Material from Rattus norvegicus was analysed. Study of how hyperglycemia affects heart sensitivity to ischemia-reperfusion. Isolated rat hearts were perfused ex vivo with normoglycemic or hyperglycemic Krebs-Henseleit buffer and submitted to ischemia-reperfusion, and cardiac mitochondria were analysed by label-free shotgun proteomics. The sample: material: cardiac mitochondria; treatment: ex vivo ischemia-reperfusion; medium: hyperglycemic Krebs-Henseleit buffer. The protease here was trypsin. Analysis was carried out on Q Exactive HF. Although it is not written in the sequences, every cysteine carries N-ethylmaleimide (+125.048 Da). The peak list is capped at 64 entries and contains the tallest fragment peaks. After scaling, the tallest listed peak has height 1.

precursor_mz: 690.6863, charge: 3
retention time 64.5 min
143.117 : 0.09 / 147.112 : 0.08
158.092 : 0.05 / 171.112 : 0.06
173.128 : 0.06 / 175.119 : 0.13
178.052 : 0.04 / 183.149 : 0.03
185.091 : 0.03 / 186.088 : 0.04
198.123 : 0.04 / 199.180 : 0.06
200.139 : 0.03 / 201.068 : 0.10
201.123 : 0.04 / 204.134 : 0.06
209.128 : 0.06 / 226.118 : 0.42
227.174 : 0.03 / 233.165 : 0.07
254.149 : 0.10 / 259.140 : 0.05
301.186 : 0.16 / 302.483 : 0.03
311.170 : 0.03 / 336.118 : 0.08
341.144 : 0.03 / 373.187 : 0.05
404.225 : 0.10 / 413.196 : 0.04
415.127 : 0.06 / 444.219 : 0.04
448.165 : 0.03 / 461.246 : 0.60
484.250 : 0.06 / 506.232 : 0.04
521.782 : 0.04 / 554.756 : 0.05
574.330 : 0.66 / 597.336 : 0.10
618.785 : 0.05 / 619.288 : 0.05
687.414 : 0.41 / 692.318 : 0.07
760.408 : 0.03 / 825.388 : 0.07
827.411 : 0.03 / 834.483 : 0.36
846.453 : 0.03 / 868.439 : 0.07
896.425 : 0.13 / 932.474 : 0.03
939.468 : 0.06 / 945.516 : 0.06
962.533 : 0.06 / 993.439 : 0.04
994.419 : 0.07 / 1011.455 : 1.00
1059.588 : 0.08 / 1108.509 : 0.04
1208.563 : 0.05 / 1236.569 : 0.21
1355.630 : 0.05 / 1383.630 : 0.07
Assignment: RPTEICADPQFIIGGATR (high)
Theoretical neutral mass: 2069.0364 Da; Matched intensity: 83%; Cleavages seen: 12 of 17; Protein's organism: Rattus norvegicus; Precursor neutral mass: 2069.037 Da
Annotation: 175.119 y1 +R | 404.225 y4 +GAT | 461.246 y5 +G | 574.330 y6 +I | 687.414 y7 +I | 834.483 y8 +F | 962.533 y9 +Q | 1059.588 y10 +P | 484.250 b4 | 597.336 b5 +I | 825.388 b6 +C | 413.196 b6^2 | 896.425 b7 +A | 1011.455 b8 +D | 506.232 b8^2 | 1108.509 b9 +P | 554.756 b9^2 | 1236.569 b10 +Q | 618.785 b10^2 | 1383.630 b11 +F | 692.318 b11^2 | 158.092 y1-17 | 259.140 y2-17 | 444.219 y5-17 | 945.516 y9-17 | 521.782 y10-17^2 | 993.439 b8-18 | 994.419 b8-17 | 939.468 b17-18^2 | 1208.563 a10 | 1355.630 a11 | 143.117 internal IG-28 | 171.112 internal IG | 186.088 internal GGA | 198.123 internal PQ-28 | 199.180 internal II-28 | 226.118 internal PQ | 227.174 internal II | 341.144 internal DPQ | 373.187 internal PQF | 415.127 internal CAD | 619.288 b10^2 M+1